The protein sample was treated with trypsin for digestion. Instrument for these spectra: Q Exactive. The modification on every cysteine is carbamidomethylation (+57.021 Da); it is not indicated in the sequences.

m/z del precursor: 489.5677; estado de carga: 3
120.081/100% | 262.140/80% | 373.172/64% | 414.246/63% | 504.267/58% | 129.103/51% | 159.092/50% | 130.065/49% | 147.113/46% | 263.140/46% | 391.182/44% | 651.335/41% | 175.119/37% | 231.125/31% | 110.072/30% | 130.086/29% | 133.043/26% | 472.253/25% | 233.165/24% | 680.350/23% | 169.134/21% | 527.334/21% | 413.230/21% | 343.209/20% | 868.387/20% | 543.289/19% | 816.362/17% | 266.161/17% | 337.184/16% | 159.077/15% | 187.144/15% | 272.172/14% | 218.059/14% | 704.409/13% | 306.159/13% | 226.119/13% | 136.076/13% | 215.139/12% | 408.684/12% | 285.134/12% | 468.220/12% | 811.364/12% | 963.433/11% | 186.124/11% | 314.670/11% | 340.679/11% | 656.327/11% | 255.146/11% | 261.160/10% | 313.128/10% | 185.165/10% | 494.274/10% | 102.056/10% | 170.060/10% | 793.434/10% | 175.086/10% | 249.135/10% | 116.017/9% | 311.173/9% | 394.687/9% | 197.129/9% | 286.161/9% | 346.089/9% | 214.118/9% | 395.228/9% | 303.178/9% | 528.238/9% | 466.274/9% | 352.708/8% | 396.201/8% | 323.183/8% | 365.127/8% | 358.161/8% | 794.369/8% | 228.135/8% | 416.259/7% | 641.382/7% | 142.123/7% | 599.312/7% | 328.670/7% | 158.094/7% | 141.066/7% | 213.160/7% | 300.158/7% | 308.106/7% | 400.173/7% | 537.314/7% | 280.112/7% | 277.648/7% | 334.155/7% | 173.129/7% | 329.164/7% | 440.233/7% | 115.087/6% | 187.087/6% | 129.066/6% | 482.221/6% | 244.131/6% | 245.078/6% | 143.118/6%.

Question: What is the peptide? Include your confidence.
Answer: KHFWGCFIEDK
Confidence in the match: 0.99

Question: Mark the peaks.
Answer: y1 (147.113), y2 (262.140), y3 (391.182), y4 (504.267), y5 (651.335), y6 (811.364), y7 (868.387), b2 (266.161), b3 (413.230), b4 (599.312), b4^2+ (300.158), b5 (656.327), b5^2+ (328.670), b6 (816.362), b6^2+ (408.684), b7 (963.433), b7^2+ (482.221), y1-H2O (129.103), y1-NH3 (130.086), y2-H2O (244.131), y3-H2O (373.172), y3-H2O^2+ (187.087), b2-NH3 (249.135), b3-NH3 (396.201), b6-NH3^2+ (400.173), int. GC (218.059), int. FI-CO (233.165), int. ED (245.078), int. FI (261.160), int. CF-CO (280.112), int. HF (285.134), int. FW-CO (306.159), int. CF (308.106), int. FW (334.155), int. IED (358.161), int. GCF (365.127), int. HFWG (528.238), imm. E (102.056), imm. H (110.072), imm. F (120.081), imm. C(cam) (133.043), imm. W (159.092)
Probable co-eluting peptide: LTDDDLLHAPAER/3 at m/z 489.25, with y1 (175.119), b2 (215.139), y4 (472.253), y5 (543.289), y6 (680.350), y7 (793.434)